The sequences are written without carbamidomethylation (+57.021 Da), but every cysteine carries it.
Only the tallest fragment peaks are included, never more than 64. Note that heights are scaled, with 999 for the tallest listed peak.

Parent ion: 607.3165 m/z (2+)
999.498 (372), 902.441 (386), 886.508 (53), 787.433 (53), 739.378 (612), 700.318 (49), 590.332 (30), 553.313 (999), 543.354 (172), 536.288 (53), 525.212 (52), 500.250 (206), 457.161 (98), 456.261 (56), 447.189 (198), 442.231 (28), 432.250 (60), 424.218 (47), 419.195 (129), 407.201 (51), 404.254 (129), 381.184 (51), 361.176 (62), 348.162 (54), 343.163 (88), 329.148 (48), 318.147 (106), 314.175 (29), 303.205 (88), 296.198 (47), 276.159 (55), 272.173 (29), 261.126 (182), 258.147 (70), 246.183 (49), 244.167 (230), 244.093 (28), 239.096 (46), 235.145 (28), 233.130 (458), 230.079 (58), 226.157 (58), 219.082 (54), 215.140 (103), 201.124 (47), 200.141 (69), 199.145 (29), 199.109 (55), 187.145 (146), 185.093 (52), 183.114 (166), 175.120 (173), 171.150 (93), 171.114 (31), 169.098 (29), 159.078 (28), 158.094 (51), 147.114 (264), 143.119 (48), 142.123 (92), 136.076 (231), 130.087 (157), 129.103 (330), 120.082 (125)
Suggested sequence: LTPYGEPPSPR
Probability correct: 99%
Competing matches: n/a
Mass error: +3.8 ppm
Share of listed intensity explained: 57%
Backbone bonds with an ion: 7 of 10
Residues the ladder does not order: L1-T2, G5-E6, P8-S9
What each peak is:
136.076 → immonium Y
158.094 → y1-NH3
171.114 → int. TP-CO
175.120 → y1
185.093 → int. PS
187.145 → a2
199.109 → int. TP
215.140 → b2
233.130 → int. PY-CO
261.126 → int. PY
272.173 → y2
318.147 → int. PYG
419.195 → int. TPYG
447.189 → int. PYGE
456.261 → y4
500.250 → y9^2
536.288 → y5-NH3
553.313 → y5
739.378 → y7
902.441 → y8
999.498 → y9

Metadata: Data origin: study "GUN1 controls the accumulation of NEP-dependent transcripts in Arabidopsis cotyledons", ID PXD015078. Organism of origin: Arabidopsis thaliana. Conditions of this sample: strain: Col-0; genotype: wild type; material: seedlings (cotyledons); treatment: lincomycin; time: 6 days after sowing; extract: soluble protein fraction. Digestion of the proteins employed trypsin. Source instrument: Q Exactive.